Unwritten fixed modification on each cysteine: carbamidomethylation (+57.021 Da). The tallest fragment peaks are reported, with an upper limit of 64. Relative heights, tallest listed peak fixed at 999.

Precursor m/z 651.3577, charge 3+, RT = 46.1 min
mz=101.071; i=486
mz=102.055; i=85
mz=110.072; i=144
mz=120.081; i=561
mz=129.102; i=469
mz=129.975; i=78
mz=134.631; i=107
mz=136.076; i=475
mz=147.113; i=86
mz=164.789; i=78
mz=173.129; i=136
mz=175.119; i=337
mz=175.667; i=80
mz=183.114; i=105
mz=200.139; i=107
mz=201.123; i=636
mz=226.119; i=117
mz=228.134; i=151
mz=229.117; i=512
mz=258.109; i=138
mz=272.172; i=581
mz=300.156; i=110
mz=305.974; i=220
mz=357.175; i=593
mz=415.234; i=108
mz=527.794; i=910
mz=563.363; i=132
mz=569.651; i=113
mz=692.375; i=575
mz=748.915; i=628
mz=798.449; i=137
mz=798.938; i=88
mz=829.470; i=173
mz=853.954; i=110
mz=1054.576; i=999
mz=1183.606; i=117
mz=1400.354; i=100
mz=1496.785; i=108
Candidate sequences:
- VEQVLSLEPQHELKFR [0.99]
Modified residues: none | Elemental formula: C88H142N24O26 | Matched intensity: 73% | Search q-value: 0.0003 | Species: Homo sapiens | Observed mass: 1951.051 Da
Fragment assignments:
- y8, 1054.576
- y8++, 527.794
- a2, 201.123
- y12++, 748.915
- b3, 357.175
- y11++, 692.375
- imm. F, 120.081
- b2, 229.117
- imm. Q, 101.071
- y1, 175.119
- y6, 829.470
- internal QV, 228.134
- imm. H, 110.072
- internal EQ, 258.109
- y13++, 798.449
- y4, 563.363
- internal PQ, 226.119
- y9, 1183.606
- y14-NH3++, 853.954
- y6++, 415.234
- internal QV-CO, 200.139
- imm. E, 102.055

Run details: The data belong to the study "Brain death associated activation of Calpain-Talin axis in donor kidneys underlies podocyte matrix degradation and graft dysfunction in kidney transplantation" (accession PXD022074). The sample under study is from Homo sapiens. The study asks whether proteolytic degradation of podocyte cytoskeletal proteins in kidneys donated after brain death relates to post-transplant graft dysfunction. Pooled donor kidney biopsies from suboptimal and good outcome groups were separated by SDS-PAGE, and gel lanes were cut into slices for protein topography and migration analysis (PROTOMAP). Each pool was run in two aliquot lanes. Biopsies homogenised in RIPA with inhibitors; pools of five per outcome separated by SDS-PAGE, lanes cut into horizontal slices, in-gel reduction, alkylation and trypsin digestion; nano-UHPLC-MS/MS on Q Exactive HF, label-free. Recorded for this sample: run type: fraction series; material: kidney cortex biopsy, pooled; fraction: gel slice 18. Digestion of the proteins employed trypsin. MS instrument: Q Exactive HF.